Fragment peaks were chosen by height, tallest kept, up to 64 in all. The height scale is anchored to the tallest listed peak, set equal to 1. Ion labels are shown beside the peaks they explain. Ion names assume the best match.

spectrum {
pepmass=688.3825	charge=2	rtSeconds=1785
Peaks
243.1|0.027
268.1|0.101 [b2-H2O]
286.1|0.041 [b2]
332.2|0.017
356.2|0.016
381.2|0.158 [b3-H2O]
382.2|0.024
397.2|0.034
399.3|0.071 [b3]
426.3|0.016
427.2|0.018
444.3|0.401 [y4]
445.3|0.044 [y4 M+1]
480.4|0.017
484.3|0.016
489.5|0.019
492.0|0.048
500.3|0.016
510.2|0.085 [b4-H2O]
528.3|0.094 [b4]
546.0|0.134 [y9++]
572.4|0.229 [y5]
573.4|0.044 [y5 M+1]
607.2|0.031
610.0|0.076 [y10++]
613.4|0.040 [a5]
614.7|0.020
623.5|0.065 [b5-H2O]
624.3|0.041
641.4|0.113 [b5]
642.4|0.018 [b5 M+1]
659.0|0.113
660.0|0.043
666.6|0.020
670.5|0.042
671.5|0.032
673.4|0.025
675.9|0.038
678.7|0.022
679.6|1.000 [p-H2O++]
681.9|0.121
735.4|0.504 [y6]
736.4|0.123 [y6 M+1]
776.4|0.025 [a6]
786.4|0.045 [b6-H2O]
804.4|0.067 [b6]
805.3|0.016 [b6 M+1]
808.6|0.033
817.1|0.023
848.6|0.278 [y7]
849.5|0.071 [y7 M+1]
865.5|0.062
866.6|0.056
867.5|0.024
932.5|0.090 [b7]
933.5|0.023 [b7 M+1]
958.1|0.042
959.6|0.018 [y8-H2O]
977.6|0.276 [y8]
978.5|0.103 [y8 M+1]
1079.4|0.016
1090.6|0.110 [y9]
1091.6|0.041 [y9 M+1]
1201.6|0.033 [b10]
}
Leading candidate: [Formyl]-EKLEIYKPTAR
Conf.: moderate
Measured neutral mass: 1374.750 Da

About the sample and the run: Source organism: Mus musculus. The digesting enzyme was trypsin. Fragmentation = CID. Fragment tolerance: 0.5 m/z.